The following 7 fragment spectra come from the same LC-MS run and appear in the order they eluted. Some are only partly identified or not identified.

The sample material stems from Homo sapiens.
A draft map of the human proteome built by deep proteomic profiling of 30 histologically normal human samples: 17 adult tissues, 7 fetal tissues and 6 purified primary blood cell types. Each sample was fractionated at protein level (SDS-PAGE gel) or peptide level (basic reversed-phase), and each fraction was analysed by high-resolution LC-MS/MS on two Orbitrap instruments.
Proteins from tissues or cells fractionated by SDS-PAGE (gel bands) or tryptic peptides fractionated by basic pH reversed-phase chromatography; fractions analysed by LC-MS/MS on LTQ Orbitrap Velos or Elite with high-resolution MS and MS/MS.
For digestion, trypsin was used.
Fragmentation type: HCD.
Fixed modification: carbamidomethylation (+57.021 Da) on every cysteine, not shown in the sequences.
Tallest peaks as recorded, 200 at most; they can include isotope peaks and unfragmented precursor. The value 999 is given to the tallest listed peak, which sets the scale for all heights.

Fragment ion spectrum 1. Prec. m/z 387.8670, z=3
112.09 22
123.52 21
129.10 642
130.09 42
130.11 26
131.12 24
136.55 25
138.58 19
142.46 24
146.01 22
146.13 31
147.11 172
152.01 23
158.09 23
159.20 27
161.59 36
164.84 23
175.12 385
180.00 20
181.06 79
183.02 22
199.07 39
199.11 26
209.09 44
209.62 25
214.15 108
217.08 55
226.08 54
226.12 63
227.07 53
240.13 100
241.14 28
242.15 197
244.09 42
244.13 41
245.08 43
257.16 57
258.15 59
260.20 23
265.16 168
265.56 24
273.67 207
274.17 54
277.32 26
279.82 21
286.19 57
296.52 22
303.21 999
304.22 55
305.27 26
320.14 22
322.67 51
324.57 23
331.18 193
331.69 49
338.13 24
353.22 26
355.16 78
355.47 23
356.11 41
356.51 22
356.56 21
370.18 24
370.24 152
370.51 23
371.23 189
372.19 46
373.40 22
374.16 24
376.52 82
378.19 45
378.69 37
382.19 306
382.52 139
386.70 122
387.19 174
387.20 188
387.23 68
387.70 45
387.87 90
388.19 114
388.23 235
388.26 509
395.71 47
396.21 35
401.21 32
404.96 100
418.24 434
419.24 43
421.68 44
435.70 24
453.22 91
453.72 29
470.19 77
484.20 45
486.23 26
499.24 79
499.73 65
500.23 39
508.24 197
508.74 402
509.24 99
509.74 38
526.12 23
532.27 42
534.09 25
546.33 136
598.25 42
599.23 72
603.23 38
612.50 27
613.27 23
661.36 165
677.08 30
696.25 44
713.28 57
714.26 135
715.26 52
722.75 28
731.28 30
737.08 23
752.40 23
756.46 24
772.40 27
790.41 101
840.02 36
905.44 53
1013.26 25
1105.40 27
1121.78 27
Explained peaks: y(1) +R 175.12, y(2) +K 303.21, y(3) +D 418.24, y(3)^2 209.62, y(4) +K 546.33, y(4)^2 273.67, y(5) +D 661.36, y(5)^2 331.18, y(6) +E 790.41, y(6)^2 395.71, y(7)^2 +D 453.22, b(2) +KQ 257.16, b(3) +D 372.19, y(1)-17 158.09, y(2)-17 286.19, y(3)-17 401.21, y(4)-17^2 265.16, y(5)-17^2 322.67, y(6)-18 772.40, y(8)-18^2 508.24, y(8)-17^2 508.74, b(2)-17 240.13, b(3)-17 355.16, b(4)-17 484.20, b(5)-18 598.25, b(5)-17 599.23, b(7)-17^2 421.68, prec-17^3 382.19, prec^3 387.87, internal DE-28 217.08, internal DE-18 227.07, internal QD 244.09, internal DK 244.13, internal DE 245.08, imm(R-17) 112.09, b(2)-17 13C 241.14, y(4)^2 13C 274.17, y(2) 13C 304.22, y(5)^2 13C 331.69, prec-17^3 13C 382.52, y(6)^2 13C 396.21, y(3) 13C 419.24, y(7)^2 13C 453.72, y(8)-17^2 13C 509.24, y(8)-17^2 13C2 509.74
Call: KQDEDKDKR
How sure: 99%
Mods: none
Molecular formula: C46H80N16O19
Bond coverage: 7 of 8
Measured neutral mass: 1160.579 Da

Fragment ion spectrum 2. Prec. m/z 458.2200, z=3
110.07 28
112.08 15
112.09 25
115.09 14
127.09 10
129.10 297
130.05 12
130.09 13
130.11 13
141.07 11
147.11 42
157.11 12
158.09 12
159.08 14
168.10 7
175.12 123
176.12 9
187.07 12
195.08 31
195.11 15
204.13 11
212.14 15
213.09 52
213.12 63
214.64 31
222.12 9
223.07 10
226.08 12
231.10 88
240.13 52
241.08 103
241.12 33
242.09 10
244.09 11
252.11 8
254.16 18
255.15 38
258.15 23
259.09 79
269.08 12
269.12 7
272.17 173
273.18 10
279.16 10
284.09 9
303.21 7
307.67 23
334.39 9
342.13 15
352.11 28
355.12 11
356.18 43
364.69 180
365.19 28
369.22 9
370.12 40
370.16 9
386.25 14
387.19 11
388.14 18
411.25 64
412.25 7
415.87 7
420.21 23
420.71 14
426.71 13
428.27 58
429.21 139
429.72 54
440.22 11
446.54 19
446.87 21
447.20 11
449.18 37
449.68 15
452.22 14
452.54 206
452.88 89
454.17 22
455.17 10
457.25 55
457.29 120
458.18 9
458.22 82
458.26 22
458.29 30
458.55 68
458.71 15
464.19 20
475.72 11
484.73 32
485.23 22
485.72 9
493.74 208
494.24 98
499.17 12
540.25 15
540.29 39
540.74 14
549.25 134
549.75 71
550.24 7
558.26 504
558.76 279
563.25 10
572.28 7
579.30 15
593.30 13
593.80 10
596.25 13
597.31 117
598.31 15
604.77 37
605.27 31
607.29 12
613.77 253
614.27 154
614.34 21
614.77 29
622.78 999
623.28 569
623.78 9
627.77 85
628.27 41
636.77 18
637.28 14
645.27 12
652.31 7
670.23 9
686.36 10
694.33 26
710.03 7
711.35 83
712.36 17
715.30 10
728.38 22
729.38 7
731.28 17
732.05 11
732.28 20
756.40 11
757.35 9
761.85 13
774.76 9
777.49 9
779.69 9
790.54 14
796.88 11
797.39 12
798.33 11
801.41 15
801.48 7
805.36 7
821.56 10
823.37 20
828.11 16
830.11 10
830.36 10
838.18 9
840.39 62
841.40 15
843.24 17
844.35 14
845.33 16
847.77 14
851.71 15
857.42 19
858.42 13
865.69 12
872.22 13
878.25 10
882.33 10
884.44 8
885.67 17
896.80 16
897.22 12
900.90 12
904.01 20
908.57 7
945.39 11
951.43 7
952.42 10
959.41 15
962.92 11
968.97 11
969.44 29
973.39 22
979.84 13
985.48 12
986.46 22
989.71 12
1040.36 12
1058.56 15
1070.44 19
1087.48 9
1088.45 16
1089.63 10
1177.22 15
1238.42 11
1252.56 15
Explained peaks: y(1) +R 175.12, y(2) +P 272.17, y(3) +R 428.27, y(3)^2 214.64, y(4)^2 +E 279.16, y(5) +G 614.34, y(5)^2 307.67, y(6) +N 728.38, y(6)^2 364.69, y(7) +E 857.42, y(7)^2 429.21, y(8) +E 986.46, y(8)^2 493.74, y(9)^2 +E 558.26, y(10)^2 +E 622.78, b(2) +KE 258.15, b(3) +E 387.19, b(5) +EE 645.27, b(8) +NGE 945.39, y(1)-18 157.11, y(1)-17 158.09, y(2)-18 254.16, y(2)-17 255.15, y(3)-17 411.25, y(4)-17 540.29, y(5)-17 597.31, y(6)-17 711.35, y(6)-17^2 356.18, y(7)-17 840.39, y(7)-18^2 420.21, y(7)-17^2 420.71, y(8)-17 969.44, y(8)-18^2 484.73, y(9)-18^2 549.25, y(10)-18^2 613.77, b(2)-18 240.13, b(2)-17 241.12, b(3)-17 370.16, b(7)-18 798.33, b(8)-18^2 464.19, prec-18^3 452.22, prec-17^3 452.54, prec^3 458.22, internal GE-28 159.08, internal GE 187.07, internal EN-18 226.08, internal EE-28 231.10, internal EE-18 241.08, internal EN 244.09, internal EE 259.09, internal EEE-18 370.12, internal EEE 388.14, internal GERP 440.22, imm(R-17) 112.09, y(1) 13C 176.12, internal EE-18 13C 242.09, y(2) 13C 273.18, y(6)^2 13C 365.19, y(3)-17 13C 412.25, y(7)^2 13C 429.72, prec-17^3 13C 452.88, prec^3 13C 458.55, y(8)-18^2 13C 485.23, y(8)^2 13C 494.24, y(9)-18^2 13C 549.75, y(9)^2 13C 558.76, y(5)-17 13C 598.31, y(10)-18^2 13C 614.27, y(10)^2 13C 623.28, y(10)^2 13C2 623.78, y(6)-17 13C 712.36, y(6) 13C 729.38, y(7)-17 13C 841.40, y(7) 13C 858.42
Call: KEEEENGERPR
How sure: 99%
Mods: none
Molecular formula: C54H89N19O23
Bond coverage: 10 of 10
Measured neutral mass: 1371.638 Da

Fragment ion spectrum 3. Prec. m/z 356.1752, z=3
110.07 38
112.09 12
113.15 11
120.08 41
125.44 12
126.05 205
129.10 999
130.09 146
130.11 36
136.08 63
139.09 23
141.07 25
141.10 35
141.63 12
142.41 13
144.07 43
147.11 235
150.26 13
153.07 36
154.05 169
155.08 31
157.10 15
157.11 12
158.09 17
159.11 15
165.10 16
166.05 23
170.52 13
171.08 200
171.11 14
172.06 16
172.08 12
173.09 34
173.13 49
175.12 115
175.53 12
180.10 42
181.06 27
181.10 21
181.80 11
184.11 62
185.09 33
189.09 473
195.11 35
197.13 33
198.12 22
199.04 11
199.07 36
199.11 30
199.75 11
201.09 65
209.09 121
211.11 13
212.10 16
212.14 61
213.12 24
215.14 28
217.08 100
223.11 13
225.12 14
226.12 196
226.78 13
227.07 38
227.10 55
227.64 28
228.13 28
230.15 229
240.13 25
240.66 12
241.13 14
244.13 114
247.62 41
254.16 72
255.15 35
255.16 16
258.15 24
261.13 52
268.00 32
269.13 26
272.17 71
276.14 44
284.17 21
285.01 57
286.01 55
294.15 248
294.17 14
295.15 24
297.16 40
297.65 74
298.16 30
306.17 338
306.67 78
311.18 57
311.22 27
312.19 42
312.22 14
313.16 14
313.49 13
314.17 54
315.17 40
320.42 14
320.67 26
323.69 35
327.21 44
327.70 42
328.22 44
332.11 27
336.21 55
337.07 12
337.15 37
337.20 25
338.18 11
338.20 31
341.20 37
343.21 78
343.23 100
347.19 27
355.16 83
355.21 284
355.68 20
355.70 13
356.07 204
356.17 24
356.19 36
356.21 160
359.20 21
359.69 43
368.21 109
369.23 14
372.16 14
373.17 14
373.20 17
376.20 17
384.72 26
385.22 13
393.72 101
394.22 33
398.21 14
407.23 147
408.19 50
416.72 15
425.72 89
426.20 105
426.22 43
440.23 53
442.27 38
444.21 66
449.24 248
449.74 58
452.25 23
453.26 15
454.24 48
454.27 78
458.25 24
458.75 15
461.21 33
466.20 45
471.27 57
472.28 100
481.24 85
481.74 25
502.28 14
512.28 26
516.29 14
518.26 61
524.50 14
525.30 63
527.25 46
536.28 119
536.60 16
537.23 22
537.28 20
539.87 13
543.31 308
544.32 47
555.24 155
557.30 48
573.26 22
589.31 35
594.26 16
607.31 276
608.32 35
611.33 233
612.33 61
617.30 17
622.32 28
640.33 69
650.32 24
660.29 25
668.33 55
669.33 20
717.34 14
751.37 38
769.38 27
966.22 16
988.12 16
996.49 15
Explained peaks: y(1) +K 147.11, y(2) +M(ox) 294.15, y(3) +I 407.23, y(4) +E 536.28, y(5) +A 607.31, y(6)^2 +K 368.21, y(7)^2 +D 425.72, b(2) +SE 217.08, b(3) +D 332.11, b(6) +KAE 660.29, y(1)-18 129.10, y(1)-17 130.09, y(2)-64 230.15, y(2)-18 276.14, y(3)-64 343.23, y(4)-64 472.28, y(4)-18 518.26, y(5)-64 543.31, y(5)-18 589.31, y(6)-64^2 336.21, y(6)-18^2 359.20, y(6)-17^2 359.69, y(7)-64^2 393.72, y(7)-18^2 416.72, y(8)-18^2 481.24, b(2)-18 199.07, a(2) 189.09, prec^3 356.17, internal AEI 314.17, internal DKA 315.17, internal EDK-18 355.16, internal EDK 373.17, internal KAEI 442.27, internal EDKA 444.21, internal AEIM(ox) 461.21, y(1)-18 13C 130.11, y(2) 13C 295.15, y(7)-64^2 13C 394.22, y(7)^2 13C 426.22, y(8)-18^2 13C 481.74, y(4) 13C 537.28, y(5)-64 13C 544.32, y(5) 13C 608.32
Call: SEDKAEIM(ox)K
How sure: 99%
Mods: oxidation on M8
Molecular formula: C43H75N11O18S
Bond coverage: 7 of 8
Measured neutral mass: 1065.504 Da

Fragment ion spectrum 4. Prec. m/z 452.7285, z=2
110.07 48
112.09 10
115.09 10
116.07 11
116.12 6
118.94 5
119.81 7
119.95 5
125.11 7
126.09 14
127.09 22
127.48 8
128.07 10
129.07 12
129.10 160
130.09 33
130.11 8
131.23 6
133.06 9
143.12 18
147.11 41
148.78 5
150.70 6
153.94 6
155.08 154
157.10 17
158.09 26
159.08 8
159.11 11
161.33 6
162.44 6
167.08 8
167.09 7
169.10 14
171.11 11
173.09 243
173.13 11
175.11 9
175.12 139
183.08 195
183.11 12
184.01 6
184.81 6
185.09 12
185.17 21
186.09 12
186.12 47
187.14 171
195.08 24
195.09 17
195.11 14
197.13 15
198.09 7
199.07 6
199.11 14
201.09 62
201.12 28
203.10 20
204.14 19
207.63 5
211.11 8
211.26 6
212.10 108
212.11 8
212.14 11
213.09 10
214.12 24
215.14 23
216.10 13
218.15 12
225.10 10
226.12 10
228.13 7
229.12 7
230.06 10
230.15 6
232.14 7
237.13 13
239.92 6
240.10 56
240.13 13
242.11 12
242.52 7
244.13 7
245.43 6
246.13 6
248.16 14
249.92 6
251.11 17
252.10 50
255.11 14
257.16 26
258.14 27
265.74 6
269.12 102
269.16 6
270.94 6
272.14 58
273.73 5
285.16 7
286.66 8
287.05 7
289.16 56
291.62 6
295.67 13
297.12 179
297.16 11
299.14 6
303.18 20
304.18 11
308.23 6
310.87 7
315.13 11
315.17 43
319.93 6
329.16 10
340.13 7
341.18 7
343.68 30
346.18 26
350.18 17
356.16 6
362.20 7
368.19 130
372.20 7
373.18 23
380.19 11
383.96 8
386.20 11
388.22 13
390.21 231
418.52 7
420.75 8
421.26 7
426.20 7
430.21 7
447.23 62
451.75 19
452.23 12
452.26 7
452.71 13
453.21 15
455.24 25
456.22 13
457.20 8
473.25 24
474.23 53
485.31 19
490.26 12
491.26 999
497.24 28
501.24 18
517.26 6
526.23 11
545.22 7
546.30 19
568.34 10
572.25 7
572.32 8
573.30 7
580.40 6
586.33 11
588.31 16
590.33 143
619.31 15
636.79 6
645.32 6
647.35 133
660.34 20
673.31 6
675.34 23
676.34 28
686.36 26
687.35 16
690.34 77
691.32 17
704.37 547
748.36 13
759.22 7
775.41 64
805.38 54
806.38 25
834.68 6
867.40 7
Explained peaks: y(1) +R 175.12, y(2) +N 289.16, y(3) +T 390.21, y(4) +T 491.26, y(4)^2 246.13, y(5) +V 590.33, y(5)^2 295.67, y(6) +G 647.35, y(7) +G 704.37, y(8) +A 775.41, b(2) +EA 201.09, b(4) +GG 315.13, y(1)-17 158.09, y(2)-17 272.14, y(3)-18 372.20, y(3)-17 373.18, y(4)-18 473.25, y(4)-17 474.23, y(4)-18^2 237.13, y(5)-18 572.32, y(5)-17 573.30, y(5)-18^2 286.66, y(6)-18^2 315.17, y(7)-18 686.36, y(7)-17 687.35, y(7)-18^2 343.68, b(2)-18 183.08, b(3)-18 240.10, b(4)-18 297.12, b(6)-18 497.24, a(2) 173.09, internal AG 129.07, internal GV-28 129.10, internal GV 157.10, internal VT-28 173.13, internal TT-28 175.11, internal VT-18 183.11, internal TT-18 185.09, internal AGG 186.09, internal TN-18 198.09, internal VT 201.12, internal TT 203.10, internal GGV 214.12, internal TN 216.10, internal GVT-18 240.13, internal GVT 258.14, internal AGGV 285.16, imm(R-17) 112.09, internal GV-28 13C 130.11
Call: EAGGVTTNR
How sure: 99%
Mods: none
Molecular formula: C35H61N13O15
Bond coverage: 8 of 8
Measured neutral mass: 903.442 Da

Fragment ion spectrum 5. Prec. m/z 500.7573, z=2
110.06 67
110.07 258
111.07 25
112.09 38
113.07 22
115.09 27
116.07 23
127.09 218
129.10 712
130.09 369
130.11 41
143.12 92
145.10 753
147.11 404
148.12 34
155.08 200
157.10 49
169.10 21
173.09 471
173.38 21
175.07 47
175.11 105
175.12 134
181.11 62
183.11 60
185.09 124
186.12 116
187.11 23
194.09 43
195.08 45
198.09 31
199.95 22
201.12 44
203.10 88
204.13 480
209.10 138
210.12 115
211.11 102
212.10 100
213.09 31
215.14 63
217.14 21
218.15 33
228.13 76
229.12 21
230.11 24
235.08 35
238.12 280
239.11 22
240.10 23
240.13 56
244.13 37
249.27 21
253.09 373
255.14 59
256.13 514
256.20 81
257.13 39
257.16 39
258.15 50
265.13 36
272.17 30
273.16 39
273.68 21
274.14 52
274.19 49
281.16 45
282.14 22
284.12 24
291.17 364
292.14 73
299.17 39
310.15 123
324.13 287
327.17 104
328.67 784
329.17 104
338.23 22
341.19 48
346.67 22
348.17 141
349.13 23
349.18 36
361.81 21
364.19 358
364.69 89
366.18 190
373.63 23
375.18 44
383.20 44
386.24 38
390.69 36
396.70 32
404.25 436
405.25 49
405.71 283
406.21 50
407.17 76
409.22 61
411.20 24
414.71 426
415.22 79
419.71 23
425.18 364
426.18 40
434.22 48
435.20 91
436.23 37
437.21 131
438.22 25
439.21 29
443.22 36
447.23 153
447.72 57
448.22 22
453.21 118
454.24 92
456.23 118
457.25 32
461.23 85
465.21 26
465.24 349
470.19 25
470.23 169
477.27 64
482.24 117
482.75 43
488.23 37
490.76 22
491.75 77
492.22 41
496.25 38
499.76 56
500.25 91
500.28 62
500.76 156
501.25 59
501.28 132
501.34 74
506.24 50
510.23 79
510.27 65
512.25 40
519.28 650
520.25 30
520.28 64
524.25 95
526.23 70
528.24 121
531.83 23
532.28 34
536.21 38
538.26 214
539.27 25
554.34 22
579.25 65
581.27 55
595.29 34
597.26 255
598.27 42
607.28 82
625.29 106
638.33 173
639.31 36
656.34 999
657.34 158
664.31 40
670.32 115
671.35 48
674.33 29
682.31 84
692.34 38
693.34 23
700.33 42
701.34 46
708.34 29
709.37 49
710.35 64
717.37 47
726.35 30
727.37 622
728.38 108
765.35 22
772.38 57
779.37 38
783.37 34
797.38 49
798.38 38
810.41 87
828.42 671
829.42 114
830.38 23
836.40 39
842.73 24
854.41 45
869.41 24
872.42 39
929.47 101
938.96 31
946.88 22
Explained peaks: y(1) +K 147.11, y(2) +G 204.13, y(3) +S 291.17, y(4) +L 404.25, y(5) +D 519.28, y(6) +H 656.34, y(6)^2 328.67, y(7) +A 727.37, y(7)^2 364.19, y(8) +T 828.42, y(8)^2 414.71, y(9) +T 929.47, y(9)^2 465.24, b(2) +AT 173.09, b(3) +T 274.14, b(5) +AH 482.24, b(6) +D 597.26, b(7) +L 710.35, b(8) +S 797.38, b(9) +G 854.41, y(1)-18 129.10, y(1)-17 130.09, y(2)-18 186.12, y(2)-17 187.11, y(3)-18 273.16, y(4)-18 386.24, y(6)-18 638.33, y(6)-17 639.31, y(7)-18 709.37, y(8)-18 810.41, y(8)-18^2 405.71, y(9)-18^2 456.23, b(2)-18 155.08, b(3)-18 256.13, b(4)-18 327.17, b(6)-18 579.25, b(7)-18^2 346.67, b(8)-18 779.37, b(9)-18 836.40, a(2) 145.10, a(5) 454.24, prec-18^2 491.75, prec^2 500.76, internal TT-28 175.11, internal AH-28 181.11, internal LS-18 183.11, internal TT-18 185.09, internal LS 201.12, internal TT 203.10, internal AH 209.10, internal DL 229.12, internal LSG-18 240.13, internal HD 253.09, internal LSG 258.15, internal TAH-18 292.14, internal TAH 310.15, internal AHD 324.13, internal HDL 366.18, internal TTAH 411.20, internal TAHD 425.18, internal AHDL 437.21, internal HDLS 453.21, imm(H) 110.07, imm(H) 13C 111.07, y(1)-18 13C 130.11, y(1) 13C 148.12, b(3)-18 13C 257.13, y(6)^2 13C 329.17, y(7)^2 13C 364.69, y(4) 13C 405.25, y(8)-18^2 13C 406.21, y(8)^2 13C 415.22, internal TAHD 13C 426.18, internal AHDL 13C 438.22, y(5) 13C 520.28, b(6) 13C 598.27, y(6) 13C 657.34, y(7) 13C 728.38, b(8) 13C 798.38, y(8) 13C 829.42
Call: ATTAHDLSGK
How sure: 99%
Mods: none
Molecular formula: C41H69N13O16
Bond coverage: 9 of 9
Measured neutral mass: 999.500 Da

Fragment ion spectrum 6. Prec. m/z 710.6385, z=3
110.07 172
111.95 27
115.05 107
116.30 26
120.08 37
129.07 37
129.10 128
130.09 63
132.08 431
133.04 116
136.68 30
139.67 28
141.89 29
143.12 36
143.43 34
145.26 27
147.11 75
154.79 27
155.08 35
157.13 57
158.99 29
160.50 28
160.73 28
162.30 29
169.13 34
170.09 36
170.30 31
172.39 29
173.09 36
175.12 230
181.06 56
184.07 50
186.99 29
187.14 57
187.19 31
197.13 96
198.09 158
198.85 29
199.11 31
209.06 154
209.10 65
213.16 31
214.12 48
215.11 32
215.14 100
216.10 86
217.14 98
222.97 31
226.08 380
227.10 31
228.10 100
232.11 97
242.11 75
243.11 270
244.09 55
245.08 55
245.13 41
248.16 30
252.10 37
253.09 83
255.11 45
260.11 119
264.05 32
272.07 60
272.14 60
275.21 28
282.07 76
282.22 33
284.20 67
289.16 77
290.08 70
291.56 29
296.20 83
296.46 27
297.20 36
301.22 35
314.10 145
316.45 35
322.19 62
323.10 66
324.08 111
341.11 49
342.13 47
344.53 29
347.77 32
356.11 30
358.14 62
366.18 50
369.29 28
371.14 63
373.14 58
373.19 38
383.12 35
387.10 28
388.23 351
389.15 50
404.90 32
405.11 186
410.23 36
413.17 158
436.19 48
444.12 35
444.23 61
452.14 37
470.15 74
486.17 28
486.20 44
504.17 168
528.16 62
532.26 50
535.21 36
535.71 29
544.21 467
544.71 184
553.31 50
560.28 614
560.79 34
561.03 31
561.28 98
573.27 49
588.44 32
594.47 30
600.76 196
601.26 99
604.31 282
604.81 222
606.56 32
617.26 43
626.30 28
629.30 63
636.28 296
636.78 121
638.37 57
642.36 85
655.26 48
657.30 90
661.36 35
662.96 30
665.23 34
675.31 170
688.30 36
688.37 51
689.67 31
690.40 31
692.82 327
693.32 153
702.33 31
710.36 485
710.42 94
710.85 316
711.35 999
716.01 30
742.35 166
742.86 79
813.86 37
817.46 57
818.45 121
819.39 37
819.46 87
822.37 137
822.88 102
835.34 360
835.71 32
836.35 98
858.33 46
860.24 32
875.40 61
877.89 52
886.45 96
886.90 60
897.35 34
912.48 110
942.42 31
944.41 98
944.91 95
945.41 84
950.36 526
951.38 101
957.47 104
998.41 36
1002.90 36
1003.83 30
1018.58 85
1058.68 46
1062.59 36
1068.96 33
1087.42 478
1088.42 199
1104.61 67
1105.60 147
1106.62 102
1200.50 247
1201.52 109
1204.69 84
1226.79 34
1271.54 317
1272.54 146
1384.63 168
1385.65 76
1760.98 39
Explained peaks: y(1) +R 175.12, y(2) +N 289.16, y(3) +V 388.23, y(5) +GD 560.28, y(6) +N(deam) 675.31, y(7) +C 835.34, y(8) +D 950.36, y(9) +H 1087.42, y(9)^2 544.21, y(10) +L 1200.50, y(10)^2 600.76, y(11) +A 1271.54, y(11)^2 636.28, y(12) +I 1384.63, y(12)^2 692.82, y(13)^2 +V 742.35, y(14)^2 +C 822.37, b(2) +NQ 243.11, b(3) +D 358.14, y(2)-17 272.14, y(6)-18 657.30, y(9)-18^2 535.21, y(14)-17^2 813.86, y(15)-18^2 877.89, b(2)-17 226.08, b(3)-17 341.11, b(4)-17 470.15, a(2) 215.11, internal VI 213.16, internal VN 214.12, internal QD-28 216.10, internal CV-28 232.11, internal QD 244.09, internal DE 245.08, internal HD 253.09, internal CV 260.11, internal EC-18 272.07, internal VIA 284.20, internal EC 290.08, internal ALH 322.19, internal LHD 366.18, internal ECV-18 371.14, internal QDE 373.14, internal CVI 373.19, internal DEC-18 387.10, internal ECV 389.15, internal DEC 405.11, internal CVIA 444.23, internal DECV 504.17, imm(H) 110.07, imm(C(cam)) 133.04, y(9)-18^2 13C 535.71, y(9)^2 13C 544.71, y(5) 13C 561.28, y(10)^2 13C 601.26, y(11)^2 13C 636.78, y(12)^2 13C 693.32, y(7) 13C 836.35, y(9) 13C 1088.42, y(11) 13C 1272.54
Call: NQDECVIALHDCN(deam)GDVNR
How sure: 99%
Mods: deamidation on N13
Molecular formula: C83H132N28O34S2
Bond coverage: 15 of 17
Measured neutral mass: 2128.894 Da

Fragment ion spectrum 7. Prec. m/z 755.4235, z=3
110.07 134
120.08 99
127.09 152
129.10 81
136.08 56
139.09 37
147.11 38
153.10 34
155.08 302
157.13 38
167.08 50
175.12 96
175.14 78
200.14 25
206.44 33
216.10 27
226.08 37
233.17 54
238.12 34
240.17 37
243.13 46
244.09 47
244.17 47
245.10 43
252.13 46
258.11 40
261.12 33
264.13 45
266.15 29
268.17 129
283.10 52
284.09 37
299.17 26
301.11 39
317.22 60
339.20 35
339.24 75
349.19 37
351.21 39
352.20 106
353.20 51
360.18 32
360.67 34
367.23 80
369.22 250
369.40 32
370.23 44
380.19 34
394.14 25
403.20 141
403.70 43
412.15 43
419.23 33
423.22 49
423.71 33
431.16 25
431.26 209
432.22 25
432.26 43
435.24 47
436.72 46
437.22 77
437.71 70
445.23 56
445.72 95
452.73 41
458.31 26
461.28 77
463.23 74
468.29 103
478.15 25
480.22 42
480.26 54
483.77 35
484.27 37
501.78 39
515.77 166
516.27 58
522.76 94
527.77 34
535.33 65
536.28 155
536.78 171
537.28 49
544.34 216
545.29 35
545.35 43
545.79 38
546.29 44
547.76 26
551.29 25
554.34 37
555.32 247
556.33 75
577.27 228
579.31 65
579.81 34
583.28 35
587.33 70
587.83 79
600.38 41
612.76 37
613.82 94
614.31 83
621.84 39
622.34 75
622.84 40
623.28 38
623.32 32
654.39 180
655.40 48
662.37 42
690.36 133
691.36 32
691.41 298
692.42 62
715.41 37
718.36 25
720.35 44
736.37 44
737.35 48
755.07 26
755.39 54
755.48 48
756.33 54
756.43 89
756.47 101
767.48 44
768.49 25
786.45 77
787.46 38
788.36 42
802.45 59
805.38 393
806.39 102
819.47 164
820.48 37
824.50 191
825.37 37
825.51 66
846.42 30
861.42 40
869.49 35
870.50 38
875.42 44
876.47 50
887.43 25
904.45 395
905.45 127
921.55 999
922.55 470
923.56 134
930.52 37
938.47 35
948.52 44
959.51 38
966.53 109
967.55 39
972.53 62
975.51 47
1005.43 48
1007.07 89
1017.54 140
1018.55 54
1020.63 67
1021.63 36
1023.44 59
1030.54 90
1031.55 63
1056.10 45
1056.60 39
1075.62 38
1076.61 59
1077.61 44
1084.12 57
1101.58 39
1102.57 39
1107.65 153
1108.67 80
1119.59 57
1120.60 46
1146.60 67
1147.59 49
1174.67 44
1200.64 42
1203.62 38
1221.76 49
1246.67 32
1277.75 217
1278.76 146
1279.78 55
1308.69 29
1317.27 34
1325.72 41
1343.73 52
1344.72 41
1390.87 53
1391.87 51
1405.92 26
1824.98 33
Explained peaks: y(1) +R 175.12, y(3) +PP 369.22, y(4) +V 468.29, y(5) +S 555.32, y(6) +V 654.39, y(7) +L 767.48, y(8) +G 824.50, y(9) +P 921.55, y(9)^2 461.28, y(10) +V 1020.63, y(11) +S 1107.65, y(11)^2 554.34, y(13) +GL 1277.75, y(20)^2 1007.07, b(2) +PG 155.08, b(3) +P 252.13, b(4) +P 349.19, b(6) +TT 551.29, b(8) +AN(deam) 737.35, b(9)^2 +H 437.71, b(11)^2 +LG 522.76, b(12)^2 +L 579.31, b(20)^2 948.52, y(3)-18 351.21, y(3)-17 352.20, b(5)-18 432.22, b(13)-18^2 613.82, a(2) 127.09, internal PGL 268.17, internal VPGL 367.23, internal AN(deam)HL 437.22, internal PTTAN(deam)H 623.28, imm(H) 110.07, y(3)-17 13C 353.20, y(3) 13C 370.23, y(5) 13C 556.33, b(12)^2 13C 579.81, b(13)-18^2 13C 614.31, y(6) 13C 655.40, y(7) 13C 768.49, y(9) 13C 922.55, y(9) 13C2 923.56, y(10) 13C 1021.63, y(13) 13C 1278.76
Call: PGPPTTAN(deam)HLGLSVPGLVSVPPR
How sure: 65%
Alternative assignments: PGPPTTANHLGLSVPGLVSVPPR with an M+1 precursor (confidence 20%)
Measured neutral mass: 2263.249 Da